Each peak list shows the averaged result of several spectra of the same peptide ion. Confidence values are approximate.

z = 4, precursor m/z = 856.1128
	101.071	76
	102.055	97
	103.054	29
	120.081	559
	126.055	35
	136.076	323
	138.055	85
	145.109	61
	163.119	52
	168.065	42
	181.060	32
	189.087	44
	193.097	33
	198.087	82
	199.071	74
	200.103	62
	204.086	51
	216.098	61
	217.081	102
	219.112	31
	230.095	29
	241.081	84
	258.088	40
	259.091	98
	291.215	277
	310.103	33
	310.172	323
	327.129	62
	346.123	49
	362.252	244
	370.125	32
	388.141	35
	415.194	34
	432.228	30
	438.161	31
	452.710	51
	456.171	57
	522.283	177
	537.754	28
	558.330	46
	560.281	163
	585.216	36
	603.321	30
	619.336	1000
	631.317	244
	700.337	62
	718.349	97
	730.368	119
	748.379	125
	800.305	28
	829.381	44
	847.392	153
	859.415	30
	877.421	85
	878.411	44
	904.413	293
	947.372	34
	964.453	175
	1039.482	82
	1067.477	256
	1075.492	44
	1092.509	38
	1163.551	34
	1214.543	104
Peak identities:
- 291.215: y1
- 362.252: y2
- 522.283: y3
- 619.336: y4
- 310.172: y4++
- 748.379: y5
- 877.421: y6
- 964.453: y7
- 1092.509: y8
- 1163.551: y9
- 560.281: b4
- 631.317: b5
- 718.349: b6
- 847.392: b7
- 904.413: b8
- 1067.477: b9
- 1214.543: b10
- 730.368: y5-H2O
- 859.415: y6-H2O
- 1075.492: y8-NH3
- 537.754: y8-H2O++
- 700.337: b6-H2O
- 829.381: b7-H2O
- 603.321: a5
- 1039.482: a9
- 189.087: internal-SE-CO
- 198.087: internal-SQ-H2O
- 199.071: internal-SE-H2O
- 200.103: internal-QA
- 216.098: internal-SQ
- 217.081: internal-SE
- 219.112: internal-FA
- 230.095: internal-PC(+57.02)-CO
- 241.081: internal-EE-H2O
- 258.088: internal-PC(+57.02)
- 259.091: internal-EE
- 346.123: internal-SEE
- 370.125: internal-EEE-H2O
- 388.141: internal-EEE
- 101.071: immonium Q
- 102.055: immonium E
- 120.081: immonium F
- 136.076: immonium Y
- 145.109: tag ion
- 878.411: y6 iso1
Candidate: (+144.10)-EGTQASEGYFSQS(+79.97)QEEEFAQSEEPC(+57.02)AK(+144.10)
Confidence in the match: tentative, 50%
Runners-up: (+144.10)-EGTQASEGYFS(+79.97)QSQEEEFAQSEEPC(+57.02)AK(+144.10) - tentative, 45%
Too few site-determining ions to place the modification firmly.
Protein's organism: Mus musculus

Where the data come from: Origin (species): Mus musculus. Which fragmentation method? HCD.